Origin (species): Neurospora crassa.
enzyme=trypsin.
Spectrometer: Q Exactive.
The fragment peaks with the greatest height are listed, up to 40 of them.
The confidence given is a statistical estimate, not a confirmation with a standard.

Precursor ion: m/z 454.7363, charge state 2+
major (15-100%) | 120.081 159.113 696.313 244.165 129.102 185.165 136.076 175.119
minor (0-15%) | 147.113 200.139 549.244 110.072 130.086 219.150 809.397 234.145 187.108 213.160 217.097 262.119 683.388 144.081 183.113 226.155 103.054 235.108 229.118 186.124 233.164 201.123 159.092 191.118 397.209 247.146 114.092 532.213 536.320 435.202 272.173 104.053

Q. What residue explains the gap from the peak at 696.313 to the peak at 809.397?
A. A residue mass of 113.084, that of leucine or isoleucine (L/I), matches the observed gap of 113.084.

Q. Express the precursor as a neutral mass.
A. Multiplying (m/z − 1.00728) by 2 gives a neutral mass of 907.458 Da.

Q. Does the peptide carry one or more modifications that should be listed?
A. No.

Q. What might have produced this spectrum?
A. VLFNMER [95%]

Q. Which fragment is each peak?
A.
104.053	imm(M)
120.081	imm(F)
175.119	y1+
185.165	a2+
213.160	b2+
262.119	int FN
435.202	y3+
532.213	y4-NH3+
549.244	y4+
696.313	y5+
809.397	y6+

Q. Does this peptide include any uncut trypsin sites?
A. Zero missed sites.

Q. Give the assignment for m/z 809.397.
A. m/z 809.397, ion y6+, the last 6 residues (LFNMER), charge 1+.

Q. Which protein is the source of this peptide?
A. NAD-dependent protein deacetylase (nst-2, Q7SCL4), residues 238 to 244.

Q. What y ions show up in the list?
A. y1, y3, y4, y5 and y6.